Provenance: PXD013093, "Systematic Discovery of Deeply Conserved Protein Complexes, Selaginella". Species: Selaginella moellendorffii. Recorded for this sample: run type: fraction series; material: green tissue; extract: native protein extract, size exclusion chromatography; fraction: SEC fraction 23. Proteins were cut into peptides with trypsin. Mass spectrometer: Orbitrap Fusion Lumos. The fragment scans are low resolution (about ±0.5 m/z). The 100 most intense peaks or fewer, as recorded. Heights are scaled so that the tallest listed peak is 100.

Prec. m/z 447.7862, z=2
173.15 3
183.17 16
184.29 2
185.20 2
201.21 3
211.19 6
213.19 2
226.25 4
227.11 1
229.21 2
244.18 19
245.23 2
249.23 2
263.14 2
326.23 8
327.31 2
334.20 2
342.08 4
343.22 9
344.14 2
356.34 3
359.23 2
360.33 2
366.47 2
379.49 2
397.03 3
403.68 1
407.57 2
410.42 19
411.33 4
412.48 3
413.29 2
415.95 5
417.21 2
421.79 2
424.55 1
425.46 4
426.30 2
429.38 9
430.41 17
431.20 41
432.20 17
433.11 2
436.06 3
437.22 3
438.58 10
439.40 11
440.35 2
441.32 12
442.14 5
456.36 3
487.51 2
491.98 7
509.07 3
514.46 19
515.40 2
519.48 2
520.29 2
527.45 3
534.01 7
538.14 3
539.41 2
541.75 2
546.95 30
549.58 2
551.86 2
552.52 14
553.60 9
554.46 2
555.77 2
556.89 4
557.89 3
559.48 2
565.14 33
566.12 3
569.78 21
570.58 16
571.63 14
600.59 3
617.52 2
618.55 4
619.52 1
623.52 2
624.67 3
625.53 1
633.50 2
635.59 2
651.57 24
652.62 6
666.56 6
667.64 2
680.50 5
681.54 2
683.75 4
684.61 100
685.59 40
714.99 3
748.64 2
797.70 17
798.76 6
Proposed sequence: PIDILVPK [99%]
Formula: C43H75N9O11; Calculated mass: 893.5586 Da; Precursor mass error: -0.8 ppm; Share of listed intensity explained: 35%; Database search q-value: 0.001; Measured neutral mass: 893.558 Da; Residues the ladder does not order: P7-K8
Marked peaks: 684.61 is y6+, 685.59 is y6+ isotope, 651.57 is b6+, 244.18 is y2+, 797.70 is y7+, 183.17 is a2+, 552.52 is b5+, 326.23 is b3+, 652.62 is b6+ isotope, 666.56 is y6-H2O+, 798.76 is y7+ isotope, 633.50 is b6-H2O+